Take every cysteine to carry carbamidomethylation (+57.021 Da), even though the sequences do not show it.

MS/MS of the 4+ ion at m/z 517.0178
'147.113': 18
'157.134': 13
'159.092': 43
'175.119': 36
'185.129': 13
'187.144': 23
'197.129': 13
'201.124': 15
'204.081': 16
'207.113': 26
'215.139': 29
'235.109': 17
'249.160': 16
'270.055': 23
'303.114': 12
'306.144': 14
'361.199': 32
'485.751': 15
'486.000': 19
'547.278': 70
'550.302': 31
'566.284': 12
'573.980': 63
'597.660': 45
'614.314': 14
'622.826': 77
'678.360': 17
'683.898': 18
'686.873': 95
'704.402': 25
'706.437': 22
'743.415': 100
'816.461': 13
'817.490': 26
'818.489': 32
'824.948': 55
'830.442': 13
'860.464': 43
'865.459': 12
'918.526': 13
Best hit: NCAAYLKLRNWQWWR
ID confidence: 0.99
Modifications: only the fixed ones
Elemental formula: C96H137N29O21S
Matched intensity: 67%
Cleavages seen: 10 of 14
Measured neutral mass: 2064.042 Da
Residues whose order the peaks leave open: N1-C2, R9-Q12
Peak assignments: immonium W 159.09; y1 175.12; int AY-CO 207.11; int AY 235.11; int CAA 303.11; int AAY 306.14; y2 361.20; y3 547.28; y11(3+) 550.30; y7(2+) 566.28; y12(3+) 573.98; y13(3+) 597.66; y8-NH3(2+) 614.31; y8(2+) 622.83; y9-NH3(2+) 678.36; y9(2+) 686.87; y10(2+) 743.42; y11(2+) 824.95; y12(2+) 860.46

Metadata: Organism: Homo sapiens. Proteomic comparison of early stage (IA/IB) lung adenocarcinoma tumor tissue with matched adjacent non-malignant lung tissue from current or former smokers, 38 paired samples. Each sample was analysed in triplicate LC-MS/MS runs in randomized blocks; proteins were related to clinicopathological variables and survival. Sample conditions: material: lung tissue; clinical group: lung adenocarcinoma tumor; method: nanoLC-MS/MS, Q Exactive Plus, data-dependent, label-free. Peptides were produced with trypsin as the protease. How were the ions fragmented? By HCD.